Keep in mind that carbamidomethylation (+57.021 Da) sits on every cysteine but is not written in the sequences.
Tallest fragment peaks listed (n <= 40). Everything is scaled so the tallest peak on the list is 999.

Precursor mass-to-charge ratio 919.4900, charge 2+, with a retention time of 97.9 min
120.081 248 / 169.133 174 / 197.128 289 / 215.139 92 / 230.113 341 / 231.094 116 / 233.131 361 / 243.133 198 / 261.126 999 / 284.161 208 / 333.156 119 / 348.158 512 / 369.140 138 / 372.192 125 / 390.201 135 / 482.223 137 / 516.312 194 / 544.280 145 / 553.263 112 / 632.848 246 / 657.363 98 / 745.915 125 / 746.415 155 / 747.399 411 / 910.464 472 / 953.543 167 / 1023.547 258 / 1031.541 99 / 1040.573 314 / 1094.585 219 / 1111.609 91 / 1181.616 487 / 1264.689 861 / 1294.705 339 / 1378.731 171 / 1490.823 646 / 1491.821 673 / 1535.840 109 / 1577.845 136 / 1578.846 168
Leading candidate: M[+15.9949]LSPVLSALYGSSLQQK (prob. 0.99)
Modifications: oxidation on M1
Molecular formula: C81H136N20O26S
Backbone bonds with an ion: 9 of 16
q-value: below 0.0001
Order not shown by the fragments: M1-L2, P4-V5, G11-S13, L14-K17
Interpreted peaks:
120.081 248 n/a / 169.133 174 n/a / 197.128 289 b2-CH4SO / 215.139 92 n/a / 230.113 341 n/a / 231.094 116 n/a / 233.131 361 a2 / 243.133 198 n/a / 261.126 999 b2 / 284.161 208 b3-CH4SO / 333.156 119 n/a / 348.158 512 b3 / 369.140 138 n/a / 372.192 125 n/a / 390.201 135 n/a / 482.223 137 n/a / 516.312 194 y4 / 544.280 145 b5 / 553.263 112 n/a / 632.848 246 n/a / 657.363 98 b6 / 745.915 125 y14++ / 746.415 155 y14++ iso1 / 747.399 411 y7 / 910.464 472 y8 / 953.543 167 n/a / 1023.547 258 y9 / 1031.541 99 n/a / 1040.573 314 n/a / 1094.585 219 y10 / 1111.609 91 n/a / 1181.616 487 y11 / 1264.689 861 n/a / 1294.705 339 y12 / 1378.731 171 n/a / 1490.823 646 y14 / 1491.821 673 y14 iso1 / 1535.840 109 n/a / 1577.845 136 y15 / 1578.846 168 y15 iso1

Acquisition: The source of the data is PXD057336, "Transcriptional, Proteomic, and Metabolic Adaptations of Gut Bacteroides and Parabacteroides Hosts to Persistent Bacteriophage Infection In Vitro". Enzyme: trypsin. MS/MS on Orbitrap Exploris 480, fragmentation by HCD.